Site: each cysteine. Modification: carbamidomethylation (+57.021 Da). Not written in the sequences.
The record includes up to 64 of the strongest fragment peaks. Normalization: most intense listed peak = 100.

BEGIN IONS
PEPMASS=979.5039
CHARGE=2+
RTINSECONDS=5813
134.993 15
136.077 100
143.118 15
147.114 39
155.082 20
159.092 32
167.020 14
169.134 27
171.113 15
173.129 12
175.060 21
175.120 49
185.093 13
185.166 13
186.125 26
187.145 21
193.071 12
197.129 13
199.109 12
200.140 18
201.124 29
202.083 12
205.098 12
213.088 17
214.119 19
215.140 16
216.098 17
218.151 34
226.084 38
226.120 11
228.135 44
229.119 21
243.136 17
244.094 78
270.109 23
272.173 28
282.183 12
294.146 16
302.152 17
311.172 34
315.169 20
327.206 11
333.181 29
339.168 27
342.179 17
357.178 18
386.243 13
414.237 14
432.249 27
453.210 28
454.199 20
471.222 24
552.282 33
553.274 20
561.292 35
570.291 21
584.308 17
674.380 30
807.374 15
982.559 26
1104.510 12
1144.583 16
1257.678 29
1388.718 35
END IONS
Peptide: ENINVMLENNILEVDAK - 99%
Modified residues: none; Monoisotopic mass: 1956.9826 Da; Share of listed intensity explained: 55%; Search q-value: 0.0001; From protein: Putative first small heat shock protein (Hsp1, Q1Q6Q2)
Peak identities:
ion	m/z
y(1)	147.114
y(2)	218.151
y(3)	333.181
y(4)	432.249
y(5)	561.292
y(6)	674.380
y(10)	1144.583
y(11)	1257.678
y(12)	1388.718
b(2)	244.094
b(3)	357.178
b(4)	471.222
b(5)	570.291
y(2)-18	200.140
y(2)-17	201.124
y(3)-18	315.169
y(4)-18	414.237
b(2)-18	226.084
b(3)-18	339.168
b(4)-18	453.210
b(4)-17	454.199
b(5)-18	552.282
a(2)	216.098
internal NV-28	186.125
internal NV	214.119
internal LE-28	215.140
internal NI	228.135
internal EV	229.119
internal LE	243.136
internal INV	327.206
internal NIN	342.179

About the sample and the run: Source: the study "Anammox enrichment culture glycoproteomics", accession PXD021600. Species listed for the study: Candidatus Kuenenia stuttgartensis and Candidatus Brocadia sapporoensis. Cleavage enzyme: trypsin. The instrument was Q Exactive, and the fragmentation method was HCD.